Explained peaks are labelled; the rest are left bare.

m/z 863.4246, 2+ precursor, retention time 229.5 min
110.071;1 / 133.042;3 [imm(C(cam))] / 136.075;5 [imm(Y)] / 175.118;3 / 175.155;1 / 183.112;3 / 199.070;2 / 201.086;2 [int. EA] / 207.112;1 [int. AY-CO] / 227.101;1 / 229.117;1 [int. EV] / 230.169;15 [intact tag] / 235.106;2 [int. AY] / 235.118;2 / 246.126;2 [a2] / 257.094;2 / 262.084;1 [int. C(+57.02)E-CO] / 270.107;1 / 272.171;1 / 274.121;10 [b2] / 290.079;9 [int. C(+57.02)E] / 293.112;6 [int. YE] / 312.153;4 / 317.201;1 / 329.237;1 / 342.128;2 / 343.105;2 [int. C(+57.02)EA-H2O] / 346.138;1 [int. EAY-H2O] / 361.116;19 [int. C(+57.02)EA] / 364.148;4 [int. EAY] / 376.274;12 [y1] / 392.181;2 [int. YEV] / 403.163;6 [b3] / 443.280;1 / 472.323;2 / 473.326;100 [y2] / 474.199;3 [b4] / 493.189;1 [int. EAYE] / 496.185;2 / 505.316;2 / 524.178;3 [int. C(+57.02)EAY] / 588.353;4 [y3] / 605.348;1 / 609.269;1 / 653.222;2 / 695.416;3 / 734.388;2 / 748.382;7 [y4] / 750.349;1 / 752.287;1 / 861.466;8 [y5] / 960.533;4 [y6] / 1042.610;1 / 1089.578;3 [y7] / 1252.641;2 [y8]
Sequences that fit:
1. IC(+57.02)EAYEVLC(+57.02)DPK(+229.16), 99%
Modifications: carbamidomethylation on C2, carbamidomethylation on C9 and a TMT 6/10/11-plex tag on K12
Matched intensity: 84%
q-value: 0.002
Observed mass: 1724.835 Da
Residues whose order the peaks leave open: I1-C2

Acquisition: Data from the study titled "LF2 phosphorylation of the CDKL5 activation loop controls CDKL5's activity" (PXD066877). Sample: Chlamydomonas reinhardtii. Experimental condition: method: TMT 6-plex, Q Exactive Plus. Cleaved with trypsin. Method used for fragmentation: HCD.